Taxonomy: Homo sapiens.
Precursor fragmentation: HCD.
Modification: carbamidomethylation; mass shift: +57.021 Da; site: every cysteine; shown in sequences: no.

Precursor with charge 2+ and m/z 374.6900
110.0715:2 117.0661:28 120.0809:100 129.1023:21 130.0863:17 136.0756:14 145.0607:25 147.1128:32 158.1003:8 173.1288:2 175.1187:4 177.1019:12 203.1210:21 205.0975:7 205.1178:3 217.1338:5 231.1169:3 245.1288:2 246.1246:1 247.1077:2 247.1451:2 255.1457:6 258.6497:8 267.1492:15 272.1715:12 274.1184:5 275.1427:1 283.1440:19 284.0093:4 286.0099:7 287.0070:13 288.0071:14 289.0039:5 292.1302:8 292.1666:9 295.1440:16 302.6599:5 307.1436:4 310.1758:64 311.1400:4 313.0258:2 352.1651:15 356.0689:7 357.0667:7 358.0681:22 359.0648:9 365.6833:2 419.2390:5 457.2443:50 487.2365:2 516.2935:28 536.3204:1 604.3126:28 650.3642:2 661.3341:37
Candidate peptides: {"SGFFYK": "very likely, 90%"}
Modified residues: none
Chemical formula: C38H49N7O9
Theoretical neutral mass: 747.3592 Da
Precursor mass error: +8.4 ppm
Explained intensity: 71%
Cleavages seen: 5 of 5
Stretches of unproven order: none
Ion assignments: 147.1128 is y1 +K | 310.1758 is y2 +Y | 457.2443 is y3 +F | 604.3126 is y4 +F | 302.6599 is y4++ | 661.3341 is y5 +G | 145.0607 is b2 +SG | 292.1302 is b3 +F | 129.1023 is y1-H2O | 130.0863 is y1-NH3 | 292.1666 is y2-H2O | 274.1184 is b3-H2O | 117.0661 is a2 | 365.6833 is prec-H2O++ | 177.1019 is int. GF-CO | 205.0975 is int. GF | 267.1492 is int. FF-CO | 283.1440 is int. FY-CO | 295.1440 is int. FF | 311.1400 is int. FY | 352.1651 is int. GFF | 120.0809 is immonium F | 136.0756 is immonium Y